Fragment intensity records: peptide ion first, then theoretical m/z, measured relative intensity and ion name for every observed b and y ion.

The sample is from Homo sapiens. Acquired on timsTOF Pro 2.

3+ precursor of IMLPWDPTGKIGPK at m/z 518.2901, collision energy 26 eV
[
654.869: 100.0% (y12++)
598.327: 95.9% (y11++)
245.132: 85.5% (b2)
549.801: 77.3% (y10++)
912.515: 77.3% (y9)
655.352: 57.7% (b12++)
399.248: 51.6% (y8++)
797.488: 50.5% (y8)
599.388: 44.3% (y6)
700.435: 42.3% (y7)
301.187: 29.9% (y3)
1098.594: 27.8% (y10)
1195.647: 26.8% (y11)
414.271: 25.8% (y4)
]

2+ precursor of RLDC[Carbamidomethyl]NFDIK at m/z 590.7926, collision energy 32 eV
[
659.293: 100.0% (b5)
921.388: 89.2% (b7)
385.219: 55.9% (b3)
522.292: 38.7% (y4)
806.361: 36.9% (b6)
260.197: 32.4% (y2)
545.250: 23.4% (b4)
1034.472: 9.9% (b8)
]

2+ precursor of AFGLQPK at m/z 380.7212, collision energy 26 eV
[
542.330: 100.0% (y5)
372.224: 50.4% (y3)
276.134: 31.6% (b3)
689.398: 23.1% (y6)
244.166: 12.0% (y2)
]

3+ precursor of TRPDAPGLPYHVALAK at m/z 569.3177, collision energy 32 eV
[
541.273: 100.0% (b5)
470.236: 76.4% (b4)
638.398: 76.4% (y6)
402.271: 56.3% (y4)
695.347: 54.5% (b7)
453.246: 49.1% (b9++)
506.303: 47.3% (y9++)
780.420: 42.7% (b15++)
501.340: 40.9% (y5)
638.326: 38.2% (b6)
603.307: 34.5% (b11++)
331.234: 29.1% (y3)
688.359: 28.2% (b13++)
449.761: 22.7% (y8++)
652.841: 21.8% (b12++)
319.703: 20.9% (y6++)
1068.547: 20.0% (b10)
271.140: 19.1% (b5++)
808.431: 19.1% (b8)
401.235: 10.0% (y7++)
898.515: 10.0% (y8)
218.150: 9.1% (y2)
801.462: 9.1% (y7)
]

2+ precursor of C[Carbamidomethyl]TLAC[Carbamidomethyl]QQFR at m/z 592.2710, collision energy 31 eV
[
450.246: 100.0% (y3)
375.170: 95.1% (b3)
809.372: 45.9% (y6)
922.456: 45.9% (y7)
262.086: 36.1% (b2)
738.335: 18.0% (y5)
578.305: 16.4% (y4)
]